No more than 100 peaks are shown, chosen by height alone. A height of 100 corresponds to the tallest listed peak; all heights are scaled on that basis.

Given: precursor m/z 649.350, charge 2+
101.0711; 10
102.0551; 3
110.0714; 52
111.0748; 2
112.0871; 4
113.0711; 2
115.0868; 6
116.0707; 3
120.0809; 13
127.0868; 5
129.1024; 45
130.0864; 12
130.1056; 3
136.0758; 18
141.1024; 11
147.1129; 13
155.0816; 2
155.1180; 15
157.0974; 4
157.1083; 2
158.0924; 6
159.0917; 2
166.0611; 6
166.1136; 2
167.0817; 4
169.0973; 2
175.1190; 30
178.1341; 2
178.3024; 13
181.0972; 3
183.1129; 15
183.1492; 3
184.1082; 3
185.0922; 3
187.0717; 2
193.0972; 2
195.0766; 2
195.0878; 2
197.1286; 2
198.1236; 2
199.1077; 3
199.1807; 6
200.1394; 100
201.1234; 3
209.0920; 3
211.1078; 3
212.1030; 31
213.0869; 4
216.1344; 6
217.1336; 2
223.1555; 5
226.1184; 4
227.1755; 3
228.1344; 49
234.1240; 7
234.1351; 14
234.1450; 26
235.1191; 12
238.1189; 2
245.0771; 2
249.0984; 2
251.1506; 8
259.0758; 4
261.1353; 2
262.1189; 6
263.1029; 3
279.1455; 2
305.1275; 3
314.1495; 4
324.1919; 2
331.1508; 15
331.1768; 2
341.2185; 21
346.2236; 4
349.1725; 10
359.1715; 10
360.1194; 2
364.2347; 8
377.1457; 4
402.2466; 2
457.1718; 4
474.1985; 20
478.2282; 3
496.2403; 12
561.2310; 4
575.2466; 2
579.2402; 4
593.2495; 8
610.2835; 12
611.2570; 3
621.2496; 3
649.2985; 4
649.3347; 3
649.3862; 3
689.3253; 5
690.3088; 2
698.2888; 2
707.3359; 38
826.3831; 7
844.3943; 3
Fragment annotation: 147.1129 y1 +K | 234.1450 y2 +S | 349.1725 y3 +D | 496.2403 y4 +F | 610.2835 y5 +N | 707.3359 y6 +P | 844.3943 y7 +H | 228.1344 b2 +NI | 341.2185 b3 +I | 129.1024 y1-H2O | 130.0864 y1-NH3 | 216.1344 y2-H2O | 478.2282 y4-H2O | 689.3253 y6-H2O | 690.3088 y6-NH3 | 826.3831 y7-H2O | 211.1078 b2-NH3 | 324.1919 b3-NH3 | 200.1394 a2 | 184.1082 int(PN-CO) | 199.1807 int(II-CO) | 212.1030 int(PN) | 223.1555 int(IH-CO) | 227.1755 int(II) | 234.1240 int(NF-CO) | 235.1191 int(HP) | 251.1506 int(IH) | 262.1189 int(NF) | 263.1029 int(FD) | 359.1715 int(PNF) | 364.2347 int(IIH) | 377.1457 int(NFD) | 474.1985 int(PNFD) | 561.2310 int(PNFDS) | 110.0714 imm(H) | 120.0809 imm(F) | 111.0748 imm(H) iso1 | 130.1056 y1-H2O iso1
Potential peptides:
* NIIIHPNFDSK (high, 99%)
Formula: C59H92N16O17 | Calculated monoisotopic mass: 1296.6826 Da | Intensity explained: 65% | Backbone bonds with an ion: 9 of 10 | Protein match: Peptidase S1 domain-containing protein (O3P69_001225, A0AAW0UPB3) | Protein positions: 211-221

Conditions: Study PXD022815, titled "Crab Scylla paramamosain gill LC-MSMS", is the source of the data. This sample is of Scylla paramamosain origin. The protein sample was treated with trypsin for digestion. The peptide ions were fragmented by HCD; the mass spectrometer was Orbitrap Fusion Lumos.